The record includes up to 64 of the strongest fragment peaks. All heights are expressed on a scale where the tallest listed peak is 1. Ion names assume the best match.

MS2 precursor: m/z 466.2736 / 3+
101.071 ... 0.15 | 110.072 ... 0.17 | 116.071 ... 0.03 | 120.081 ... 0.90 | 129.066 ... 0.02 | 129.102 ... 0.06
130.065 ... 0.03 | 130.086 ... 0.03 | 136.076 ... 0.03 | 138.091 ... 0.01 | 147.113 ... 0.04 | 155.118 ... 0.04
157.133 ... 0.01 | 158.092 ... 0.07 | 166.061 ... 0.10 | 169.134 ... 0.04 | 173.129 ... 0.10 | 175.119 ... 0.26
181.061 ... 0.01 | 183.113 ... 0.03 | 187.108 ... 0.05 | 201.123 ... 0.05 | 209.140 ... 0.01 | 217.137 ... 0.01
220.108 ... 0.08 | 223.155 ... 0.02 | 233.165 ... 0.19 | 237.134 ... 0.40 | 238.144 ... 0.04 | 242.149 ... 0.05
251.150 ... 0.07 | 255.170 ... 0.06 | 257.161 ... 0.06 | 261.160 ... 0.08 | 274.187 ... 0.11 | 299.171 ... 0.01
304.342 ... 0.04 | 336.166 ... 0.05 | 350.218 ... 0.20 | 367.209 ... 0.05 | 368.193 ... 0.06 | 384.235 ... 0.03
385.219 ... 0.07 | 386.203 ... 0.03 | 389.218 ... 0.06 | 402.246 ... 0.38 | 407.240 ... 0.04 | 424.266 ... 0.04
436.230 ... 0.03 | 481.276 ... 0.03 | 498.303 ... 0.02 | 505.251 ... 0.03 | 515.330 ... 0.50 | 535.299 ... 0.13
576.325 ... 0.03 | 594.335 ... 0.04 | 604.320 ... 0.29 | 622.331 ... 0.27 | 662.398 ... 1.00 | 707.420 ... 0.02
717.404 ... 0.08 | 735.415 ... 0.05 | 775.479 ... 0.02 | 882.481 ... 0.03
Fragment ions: y1 +R (175.12), y2 +V (274.19), y3 +Q (402.25), y4 +L (515.33), y5 +F (662.40), y6 +I (775.48), b2 +VH (237.13), b3 +L (350.22), b4 +G (407.24), b5 +Q (535.30), b6 +S (622.33), b7 +I (735.42), b8 +F (882.48), y1-NH3 (158.09), y2-NH3 (257.16), y3-H2O (384.24), y3-NH3 (385.22), y4-NH3 (498.30), b6-H2O (604.32), b7-H2O (717.40), a2 (209.14), a6 (594.34), a7 (707.42), int SI-CO (173.13), int SI-H2O (183.11), int SI (201.12), int HL-CO (223.16), int IF-CO (233.17), int LQ (242.15), int HL (251.15), int IF (261.16), int LGQ (299.17), int LGQS (386.20), int FLQ (389.22), int HLGQ (436.23), imm Q (101.07), imm H (110.07), imm F (120.08)
Interpretation: VHLGQSIFLQVR
Chance of being right: 99%
Other possibilities: none in contention
Precursor error: +0.2 ppm
Share of listed intensity explained: 85%
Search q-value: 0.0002

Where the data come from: The proteins had been digested by trypsin. The peptides were measured on Q Exactive.